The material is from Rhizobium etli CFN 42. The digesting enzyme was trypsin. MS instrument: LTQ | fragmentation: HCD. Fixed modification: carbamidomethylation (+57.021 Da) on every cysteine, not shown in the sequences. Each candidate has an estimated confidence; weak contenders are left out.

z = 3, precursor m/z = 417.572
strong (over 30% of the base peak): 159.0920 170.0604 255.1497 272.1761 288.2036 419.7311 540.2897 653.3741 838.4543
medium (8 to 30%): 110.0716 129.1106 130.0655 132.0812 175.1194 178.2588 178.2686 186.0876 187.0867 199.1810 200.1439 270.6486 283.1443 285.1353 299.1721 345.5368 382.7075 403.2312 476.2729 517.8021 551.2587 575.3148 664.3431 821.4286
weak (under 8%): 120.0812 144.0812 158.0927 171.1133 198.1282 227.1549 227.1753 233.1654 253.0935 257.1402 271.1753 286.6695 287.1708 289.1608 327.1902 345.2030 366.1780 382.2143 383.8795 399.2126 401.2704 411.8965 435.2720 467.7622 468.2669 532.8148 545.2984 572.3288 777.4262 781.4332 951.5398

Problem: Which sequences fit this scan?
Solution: WLIGQLHDIR (near certain, 99%)

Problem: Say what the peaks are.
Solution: 288.2036 y2 | 838.4543 y7 | 159.0920 immonium W | 540.2897 y4 | 272.1761 a2 | 419.7311 y7^2 | 653.3741 y5 | 199.1810 int. LI-CO | 175.1194 y1 | 476.2729 y8^2 | 403.2312 y3 | 110.0716 immonium H | 299.1721 int. IGQ | 270.6486 y4^2 | 186.0876 int. GQ | 382.7075 y6-NH3^2 | 821.4286 y7-NH3 | 411.8965 parent-NH3^3 | 327.1902 y5^2 | 253.0935 int. HD | 227.1753 int. LI | 781.4332 y6 | 382.2143 y6-H2O^2 | 951.5398 y8 | 158.0927 y1-NH3 | 366.1780 int. LHD | 467.7622 y8-NH3^2 | 468.2669 y8-NH3^2 13C | 271.1753 y2-NH3 | 532.8148 y9^2 | 171.1133 int. IG

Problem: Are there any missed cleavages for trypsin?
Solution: No missed cleavages.

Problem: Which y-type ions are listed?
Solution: y1, y2, y3, y4, y5, y6, y7, y8 and y9.

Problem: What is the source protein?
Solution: Methyltransferase protein (RHE_PE00106, Q2K099), residues 65 to 74.